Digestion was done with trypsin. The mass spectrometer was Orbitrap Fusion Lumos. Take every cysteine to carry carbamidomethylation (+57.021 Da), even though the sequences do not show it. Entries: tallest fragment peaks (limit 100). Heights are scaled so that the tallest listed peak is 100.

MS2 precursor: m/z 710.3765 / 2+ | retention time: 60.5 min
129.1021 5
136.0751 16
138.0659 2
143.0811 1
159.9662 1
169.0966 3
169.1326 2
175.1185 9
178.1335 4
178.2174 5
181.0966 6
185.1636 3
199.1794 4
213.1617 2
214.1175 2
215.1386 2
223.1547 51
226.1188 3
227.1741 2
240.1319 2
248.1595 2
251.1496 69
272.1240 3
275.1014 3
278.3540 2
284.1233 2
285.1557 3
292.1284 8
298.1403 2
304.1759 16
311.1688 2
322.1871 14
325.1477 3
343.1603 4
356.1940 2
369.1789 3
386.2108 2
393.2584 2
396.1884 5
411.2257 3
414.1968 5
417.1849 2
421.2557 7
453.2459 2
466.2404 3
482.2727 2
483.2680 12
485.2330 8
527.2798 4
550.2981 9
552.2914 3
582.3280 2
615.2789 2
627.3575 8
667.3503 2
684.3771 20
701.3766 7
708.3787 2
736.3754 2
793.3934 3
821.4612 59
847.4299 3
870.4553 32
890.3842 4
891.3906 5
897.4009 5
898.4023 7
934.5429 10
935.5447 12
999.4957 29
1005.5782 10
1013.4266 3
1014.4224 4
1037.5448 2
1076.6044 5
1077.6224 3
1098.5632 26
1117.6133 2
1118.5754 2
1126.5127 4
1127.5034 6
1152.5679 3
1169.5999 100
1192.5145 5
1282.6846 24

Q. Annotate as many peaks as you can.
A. 175.1185 y1, 223.1547 a2, 226.1188 int PQ, 251.1496 b2, 304.1759 b3-H2O, 322.1871 b3, 356.1940 int QNI, 393.2584 a4, 421.2557 b4, 453.2459 int PQNI, 550.2981 b5, 627.3575 y5, 667.3503 y6-NH3, 684.3771 y6, 701.3766 prec-H2O 2+, 708.3787 a6, 736.3754 b6, 793.3934 b7, 870.4553 y7, 999.4957 y8, 1098.5632 y9, 1152.5679 y10-NH3, 1169.5999 y10, 1282.6846 y11

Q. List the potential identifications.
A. HLAVEWGPQNIR [very strong, 99%]

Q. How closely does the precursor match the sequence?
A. The error is -2.4 ppm relative to the theoretical m/z of 710.3782.

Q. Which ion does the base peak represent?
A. At m/z 1169.5999: y10, corresponding to the last 10 residues (AVEWGPQNIR), charge 1+.

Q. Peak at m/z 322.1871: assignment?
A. Peak m/z 322.1871 -> b3: the first 3 residues (HLA), charge 1+.

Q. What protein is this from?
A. Peroxisomal 2,4-dienoyl-CoA reductase [(3E)-enoyl-CoA-producing] (DECR2, Q9NUI1), residues 191 to 202.